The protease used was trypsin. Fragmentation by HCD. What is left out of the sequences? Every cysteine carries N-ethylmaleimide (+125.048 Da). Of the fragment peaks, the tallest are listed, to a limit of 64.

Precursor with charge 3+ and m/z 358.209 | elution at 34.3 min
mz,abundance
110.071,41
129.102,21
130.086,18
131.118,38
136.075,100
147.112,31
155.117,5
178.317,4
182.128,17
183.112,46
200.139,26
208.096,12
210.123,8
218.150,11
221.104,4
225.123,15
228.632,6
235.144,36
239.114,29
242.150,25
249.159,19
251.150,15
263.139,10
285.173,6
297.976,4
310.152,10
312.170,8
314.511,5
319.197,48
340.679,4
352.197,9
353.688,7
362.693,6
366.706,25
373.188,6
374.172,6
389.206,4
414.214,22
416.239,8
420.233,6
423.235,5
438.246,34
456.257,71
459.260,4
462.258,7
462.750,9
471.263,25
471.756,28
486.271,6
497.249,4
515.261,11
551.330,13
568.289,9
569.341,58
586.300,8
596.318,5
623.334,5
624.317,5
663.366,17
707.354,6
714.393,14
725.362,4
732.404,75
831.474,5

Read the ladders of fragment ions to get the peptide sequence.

Precursor: m/z 358.209; charge: 3+; neutral mass: 1071.605 Da.

y-ion ladder, read starting at the C-terminus, from H2O plus a proton (19.018):
y1 147.112: +128.094 = K
y2 218.150: +71.038 = A
y3 319.197: +101.047 = T
y4 456.257: +137.060 = H
y5 569.341: +113.084 = L/I
y6 732.404: +163.063 = Y
y7 831.474: +99.070 = V
Remaining mass between the last y ion and MH+: 241.14 = a gap that could be L/I + Q

So far the sequence reads {241.14}VYLHTAK, with masses in place of the unread parts. L stands for leucine or isoleucine, which have the same mass.

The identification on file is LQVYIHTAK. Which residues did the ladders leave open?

241.14 = LQ (calculated 241.143)
Peptide mass: 1071.608 Da (calculated).

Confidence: very high, 99%
Fragment ions:
y1 147.112
y2 218.150
y3 319.197
y4 456.257
y4++ 228.632
y5 569.341
y5++ 285.173
y6 732.404
y6++ 366.706
y7 831.474
y7++ 416.239
b2 242.150
y1-H2O 129.102
y1-NH3 130.086
y2-H2O 200.139
y4-H2O 438.246
y5-H2O 551.330
y6-H2O 714.393
y8-H2O++ 471.263
y8-NH3++ 471.756
b2-NH3 225.123
b4-H2O 486.271
internal HT-H2O 221.104
internal VY-CO 235.144
internal HT 239.114
internal IH 251.150
internal VY 263.139
internal HTA 310.152
internal IHT 352.197
internal YIH 414.214
internal IHTA 423.235
internal YIHT 515.261
Imm-H 110.071
Imm-Y 136.075